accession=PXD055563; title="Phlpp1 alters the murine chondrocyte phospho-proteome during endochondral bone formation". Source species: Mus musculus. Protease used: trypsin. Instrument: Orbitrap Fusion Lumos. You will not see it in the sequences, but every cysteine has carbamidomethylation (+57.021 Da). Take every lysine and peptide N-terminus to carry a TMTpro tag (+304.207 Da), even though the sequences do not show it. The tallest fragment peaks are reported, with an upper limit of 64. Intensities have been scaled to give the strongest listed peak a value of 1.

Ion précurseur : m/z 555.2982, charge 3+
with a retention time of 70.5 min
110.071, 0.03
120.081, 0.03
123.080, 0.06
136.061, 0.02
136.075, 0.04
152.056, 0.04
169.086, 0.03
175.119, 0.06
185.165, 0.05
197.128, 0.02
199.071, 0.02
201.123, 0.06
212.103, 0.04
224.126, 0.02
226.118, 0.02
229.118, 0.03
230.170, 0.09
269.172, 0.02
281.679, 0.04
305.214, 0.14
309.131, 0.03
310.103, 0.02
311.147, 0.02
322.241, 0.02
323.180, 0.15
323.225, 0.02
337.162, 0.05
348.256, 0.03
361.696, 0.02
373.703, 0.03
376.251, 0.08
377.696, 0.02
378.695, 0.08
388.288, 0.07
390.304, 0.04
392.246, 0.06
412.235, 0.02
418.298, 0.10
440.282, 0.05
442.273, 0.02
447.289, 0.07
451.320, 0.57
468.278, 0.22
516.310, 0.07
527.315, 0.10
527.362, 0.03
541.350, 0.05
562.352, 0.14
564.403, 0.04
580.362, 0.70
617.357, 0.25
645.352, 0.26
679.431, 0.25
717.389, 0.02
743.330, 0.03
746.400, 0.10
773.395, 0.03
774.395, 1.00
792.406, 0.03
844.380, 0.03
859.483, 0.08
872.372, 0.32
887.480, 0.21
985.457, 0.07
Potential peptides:
1. AAS(+79.97)EELVEK - secure
Modifications: phosphorylation on S3; Elemental formula: C57[13C]14H121N12[15N]4O26P; Calculated mass: 1662.8727 Da; Share of listed intensity explained: 63%; Precursor neutral mass: 1662.873 Da; Order not shown by the fragments: S3-E4
Matched peaks:
- y1, 451.320
- y2, 580.362
- y3, 679.431
- b1, 376.251
- b2, 447.289
- b4, 743.330
- b5, 872.372
- b6, 985.457
- y2-H2O, 562.352
- y2-H2O++, 281.679
- b3-H3PO4, 516.310
- b4-H3PO4, 645.352
- b5-H3PO4, 774.395
- b6-H3PO4, 887.480
- a1, 348.256
- a5, 844.380
- int(VE-CO), 201.123
- int(VE), 229.118
- tag ion, 305.214